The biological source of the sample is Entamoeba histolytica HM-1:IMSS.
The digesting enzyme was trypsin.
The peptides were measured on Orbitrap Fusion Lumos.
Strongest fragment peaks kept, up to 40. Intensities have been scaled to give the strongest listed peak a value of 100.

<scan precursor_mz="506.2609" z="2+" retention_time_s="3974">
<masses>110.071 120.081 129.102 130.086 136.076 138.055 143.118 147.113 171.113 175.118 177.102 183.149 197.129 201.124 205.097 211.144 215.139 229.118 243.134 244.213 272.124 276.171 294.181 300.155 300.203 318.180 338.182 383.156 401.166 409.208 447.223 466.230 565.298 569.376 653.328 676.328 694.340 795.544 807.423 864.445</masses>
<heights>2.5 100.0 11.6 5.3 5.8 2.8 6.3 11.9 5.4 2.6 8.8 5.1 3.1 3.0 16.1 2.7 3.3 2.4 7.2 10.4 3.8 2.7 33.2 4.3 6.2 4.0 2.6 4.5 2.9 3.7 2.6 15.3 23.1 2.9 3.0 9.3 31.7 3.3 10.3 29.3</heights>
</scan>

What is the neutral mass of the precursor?
Result 1010.507 Da; calc: (m/z − 1.00728) × 2.

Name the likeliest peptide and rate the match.
FGIEVGDFK
How sure: confident, 99%
Other contenders: none found

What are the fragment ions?
120.08  imm F
294.18  y2
694.34  y6
864.45  y8
565.30  y5
205.10  b2
466.23  y4
147.11  y1
129.10  y1-18
807.42  y7
676.33  y6-18
177.10  a2
243.13  int IE
143.12  int GI-28
171.11  int GI
130.09  y1-17
300.16  int GIE
318.18  b3
272.12  int VGD
409.21  y3
215.14  int IE-28
201.12  int EV-28
401.17  int EVGD
276.17  y2-18
447.22  b4
229.12  int EV

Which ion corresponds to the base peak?
The peak at m/z 120.081 belongs to imm F, i.e. the immonium ion of phenylalanine.

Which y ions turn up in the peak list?
y1, y2, y3, y4, y5, y6, y7 and y8.